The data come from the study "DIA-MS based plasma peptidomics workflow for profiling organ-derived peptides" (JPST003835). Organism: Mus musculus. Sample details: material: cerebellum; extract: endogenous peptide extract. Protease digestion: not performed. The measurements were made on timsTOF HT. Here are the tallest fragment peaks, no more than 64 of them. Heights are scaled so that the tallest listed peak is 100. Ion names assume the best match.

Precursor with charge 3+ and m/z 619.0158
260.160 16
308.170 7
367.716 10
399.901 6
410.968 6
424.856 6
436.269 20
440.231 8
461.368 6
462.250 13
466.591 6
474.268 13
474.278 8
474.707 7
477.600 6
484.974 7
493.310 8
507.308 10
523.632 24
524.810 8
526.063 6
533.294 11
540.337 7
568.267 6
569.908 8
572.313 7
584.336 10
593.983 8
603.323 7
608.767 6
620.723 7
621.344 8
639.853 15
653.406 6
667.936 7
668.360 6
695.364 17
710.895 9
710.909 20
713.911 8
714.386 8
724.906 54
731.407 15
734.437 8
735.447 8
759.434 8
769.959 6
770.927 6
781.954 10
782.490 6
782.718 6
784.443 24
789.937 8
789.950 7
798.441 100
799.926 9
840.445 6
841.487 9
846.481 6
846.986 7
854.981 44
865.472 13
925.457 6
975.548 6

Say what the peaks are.
260.160 -> y2 +LQ, 308.170 -> b3 +AVH, 436.269 -> b4 +K, 507.308 -> b5 +A, 621.344 -> b6 +N, 734.437 -> b7 +I, 367.716 -> b7^2, 865.472 -> b8 +M, 639.853 -> b12^2, 668.360 -> b13^2 +G, 724.906 -> b14^2 +L, 798.441 -> b15^2 +F, 854.981 -> b16^2 +L, 975.548 -> b9-H2O, 789.937 -> b15-NH3^2, 846.481 -> b16-NH3^2, 846.986 -> b16-NH3^2+i

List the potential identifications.
AVHKANIMKLGDGLFLQ
Confidence: 0.99

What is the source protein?
Isocitrate dehydrogenase [NAD] subunit gamma 1, mitochondrial (Idh3g, P70404), residues 218 to 234 (other genes whose proteins hold it: 1).

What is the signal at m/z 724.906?
What appears at m/z 724.906 is b14^2, namely the first 14 residues (AVHKANIMKLGDGL), charge 2+.

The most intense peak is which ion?
The ion at m/z 798.441 is b15^2, corresponding to the first 15 residues (AVHKANIMKLGDGLF), charge 2+.

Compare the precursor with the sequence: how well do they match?
Taking 619.0135 as the calculated m/z, the error equals +3.8 ppm.